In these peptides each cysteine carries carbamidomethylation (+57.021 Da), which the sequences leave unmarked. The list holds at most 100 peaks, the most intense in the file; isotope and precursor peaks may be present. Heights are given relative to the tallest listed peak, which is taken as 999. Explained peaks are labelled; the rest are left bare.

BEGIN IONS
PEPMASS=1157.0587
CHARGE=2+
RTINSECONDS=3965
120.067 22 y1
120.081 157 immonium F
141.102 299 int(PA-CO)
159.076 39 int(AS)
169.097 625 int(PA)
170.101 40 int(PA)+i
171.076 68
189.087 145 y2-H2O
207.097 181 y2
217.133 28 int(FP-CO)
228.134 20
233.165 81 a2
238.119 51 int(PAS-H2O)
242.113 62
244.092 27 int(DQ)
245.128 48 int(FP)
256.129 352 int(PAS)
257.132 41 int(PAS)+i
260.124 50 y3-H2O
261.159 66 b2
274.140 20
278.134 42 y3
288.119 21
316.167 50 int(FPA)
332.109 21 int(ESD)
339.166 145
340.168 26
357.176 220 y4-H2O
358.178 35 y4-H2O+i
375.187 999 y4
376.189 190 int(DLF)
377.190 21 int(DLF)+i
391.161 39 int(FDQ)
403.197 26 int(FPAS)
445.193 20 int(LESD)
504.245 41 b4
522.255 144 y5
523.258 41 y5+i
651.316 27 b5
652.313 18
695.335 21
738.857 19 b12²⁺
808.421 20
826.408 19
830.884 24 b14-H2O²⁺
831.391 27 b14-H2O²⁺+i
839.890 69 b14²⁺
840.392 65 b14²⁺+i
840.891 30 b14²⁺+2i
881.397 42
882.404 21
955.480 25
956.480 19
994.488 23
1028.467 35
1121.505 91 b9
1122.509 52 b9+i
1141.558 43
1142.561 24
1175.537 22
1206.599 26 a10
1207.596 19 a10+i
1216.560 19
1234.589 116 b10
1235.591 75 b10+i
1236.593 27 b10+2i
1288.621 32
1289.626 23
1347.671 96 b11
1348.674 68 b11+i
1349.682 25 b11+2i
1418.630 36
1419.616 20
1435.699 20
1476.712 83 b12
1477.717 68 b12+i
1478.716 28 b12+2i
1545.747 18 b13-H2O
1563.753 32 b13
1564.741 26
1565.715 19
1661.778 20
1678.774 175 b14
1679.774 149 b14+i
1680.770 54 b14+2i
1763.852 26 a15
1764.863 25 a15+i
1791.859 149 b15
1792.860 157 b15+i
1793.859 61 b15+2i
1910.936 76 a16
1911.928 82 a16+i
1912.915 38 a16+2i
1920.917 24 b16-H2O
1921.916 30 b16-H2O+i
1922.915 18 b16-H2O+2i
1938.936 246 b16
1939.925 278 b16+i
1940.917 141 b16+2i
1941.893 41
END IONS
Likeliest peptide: LFDQFFGEHLLESDLFPAST [secure]
Mods: none | Precursor mass error: +1.2 ppm | Intensity explained: 88% | Backbone bonds with an ion: 14 of 19 | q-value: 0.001 | Observed mass: 2312.103 Da | Residues the ladder does not order: L1-F2, D3-Q4, F6-H9

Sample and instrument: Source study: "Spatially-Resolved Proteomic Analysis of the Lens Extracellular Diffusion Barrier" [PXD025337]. Derived from Bos taurus. Experimental condition: material: lens cortex (laser capture microdissected). Digestion of the proteins employed trypsin. Spectra from Q Exactive Plus, fragmentation method HCD.